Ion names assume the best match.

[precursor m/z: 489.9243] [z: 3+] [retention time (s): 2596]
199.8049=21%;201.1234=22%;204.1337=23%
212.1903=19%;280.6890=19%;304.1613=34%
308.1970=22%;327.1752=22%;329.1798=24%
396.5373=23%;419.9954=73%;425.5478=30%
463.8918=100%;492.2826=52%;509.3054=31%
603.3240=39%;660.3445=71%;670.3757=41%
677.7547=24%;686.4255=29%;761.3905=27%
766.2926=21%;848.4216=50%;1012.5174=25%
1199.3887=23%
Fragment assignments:
304.16,y2
603.32,y4
660.34,y5
761.39,y6
848.42,y7
492.28,b4
329.18,int. TVQ
Likeliest peptide: KYTVQSTGIWER 99%
Mods: none | Precursor error: -0.5 ppm | Intensity explained: 34% | Cleavages seen: 6 of 11 | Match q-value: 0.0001 | Species: Chaetomium thermophilum | Measured neutral mass: 1466.751 Da | Order not fixed by the main ion series: K1-V4, I9-W10, E11-R12

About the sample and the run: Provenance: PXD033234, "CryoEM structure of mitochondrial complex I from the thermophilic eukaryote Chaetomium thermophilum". The sample derives from Thermochaetoides thermophila. The sample: material: purified mitochondrial complex I. Protease for the digest: trypsin. Instrument used: Orbitrap Fusion Lumos. Fragmentation used: HCD.